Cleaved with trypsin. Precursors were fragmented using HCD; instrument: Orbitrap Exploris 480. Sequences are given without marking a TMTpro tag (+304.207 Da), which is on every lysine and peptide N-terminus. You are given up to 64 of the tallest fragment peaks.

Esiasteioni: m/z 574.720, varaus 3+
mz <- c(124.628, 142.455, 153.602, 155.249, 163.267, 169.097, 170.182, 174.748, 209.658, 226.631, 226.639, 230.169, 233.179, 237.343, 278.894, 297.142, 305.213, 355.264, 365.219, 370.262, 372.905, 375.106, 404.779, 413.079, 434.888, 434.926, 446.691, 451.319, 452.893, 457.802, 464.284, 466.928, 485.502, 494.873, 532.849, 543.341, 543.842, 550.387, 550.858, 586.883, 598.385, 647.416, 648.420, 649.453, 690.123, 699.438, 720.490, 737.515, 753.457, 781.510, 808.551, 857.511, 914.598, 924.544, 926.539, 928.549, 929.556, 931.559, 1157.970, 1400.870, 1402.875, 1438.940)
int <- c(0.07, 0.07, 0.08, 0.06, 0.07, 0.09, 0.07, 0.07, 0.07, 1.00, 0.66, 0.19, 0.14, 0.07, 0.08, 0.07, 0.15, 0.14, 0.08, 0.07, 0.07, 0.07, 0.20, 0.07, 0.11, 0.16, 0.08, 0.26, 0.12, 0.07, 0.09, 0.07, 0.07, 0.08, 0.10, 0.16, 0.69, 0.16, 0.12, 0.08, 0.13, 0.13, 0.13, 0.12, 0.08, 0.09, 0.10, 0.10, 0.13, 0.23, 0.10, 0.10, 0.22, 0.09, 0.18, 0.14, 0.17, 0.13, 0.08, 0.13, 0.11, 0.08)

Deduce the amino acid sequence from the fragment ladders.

Precursor m/z 574.720 at 3+ works out to 1721.138 Da neutral mass.

y series, read from the C-terminus, starting from water plus a proton (19.018):
y1 451.319: +432.301 = K(+304.21)
y2 550.387: +99.068 = V
y3 649.453: +99.066 = V
y4 720.490: +71.037 = A
y6 914.598: +194.108 = possibly P + P
Last y ion to whole peptide (MH+): 807.55 = a gap, perhaps A + K(+304.21), after taking off the terminal +304.21

b ions, from the N-terminus, starting at a proton (1.007):
b1 737.515: +736.508 = K(+304.21) with the terminal +304.21
b2 808.551: +71.036 = A

These singly charged ions give only part of the sequence: KA<194.108>AVVK.

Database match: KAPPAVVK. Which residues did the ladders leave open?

- PP: calculated 194.106, observed 194.108
Total: 1721.139 Da calculated, 1721.138 Da from the precursor.

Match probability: 0.99
Annotated peaks:
ion	m/z
intact tag	305.213
b2^2	404.779
y1	451.319
y6^2	457.802
y2	550.387
b6^2	586.883
y3	649.453
y4	720.490
b1	737.515
b2	808.551
y6	914.598